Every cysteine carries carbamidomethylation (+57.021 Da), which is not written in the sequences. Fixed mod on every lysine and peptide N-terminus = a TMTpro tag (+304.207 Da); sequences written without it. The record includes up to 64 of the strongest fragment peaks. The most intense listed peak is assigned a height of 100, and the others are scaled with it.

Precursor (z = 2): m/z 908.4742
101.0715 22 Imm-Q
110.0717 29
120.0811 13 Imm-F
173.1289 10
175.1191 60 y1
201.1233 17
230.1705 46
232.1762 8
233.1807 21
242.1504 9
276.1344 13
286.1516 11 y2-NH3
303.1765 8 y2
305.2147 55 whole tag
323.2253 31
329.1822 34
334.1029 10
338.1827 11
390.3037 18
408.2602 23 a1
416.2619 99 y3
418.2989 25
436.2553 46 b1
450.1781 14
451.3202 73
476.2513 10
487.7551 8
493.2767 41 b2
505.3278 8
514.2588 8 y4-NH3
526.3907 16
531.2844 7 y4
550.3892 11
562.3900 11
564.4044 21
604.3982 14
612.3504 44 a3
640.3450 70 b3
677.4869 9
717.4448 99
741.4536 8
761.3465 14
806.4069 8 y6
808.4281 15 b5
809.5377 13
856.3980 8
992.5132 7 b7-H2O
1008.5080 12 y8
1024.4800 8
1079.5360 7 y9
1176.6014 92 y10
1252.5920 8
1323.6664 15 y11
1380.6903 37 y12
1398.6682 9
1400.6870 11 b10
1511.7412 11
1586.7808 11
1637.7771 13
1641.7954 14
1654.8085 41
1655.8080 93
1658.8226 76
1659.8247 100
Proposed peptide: MGFPATTFQDIQR
Probability correct: 99%
Calculated monoisotopic mass: 1814.9310 Da | Explained intensity: 41% | Backbone bonds with an ion: 10 of 12 | Protein match: Conserved oligomeric Golgi complex subunit 4 (COG4, Q9H9E3) | Residues: 499-511 | Species: Homo sapiens | Measured neutral mass: 1814.934 Da

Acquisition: Sample details: organism: Homo sapiens; influenza A virus; strain: A549; material: cells; fraction: F13. Proteins were digested with trypsin. The spectra were recorded with HCD fragmentation.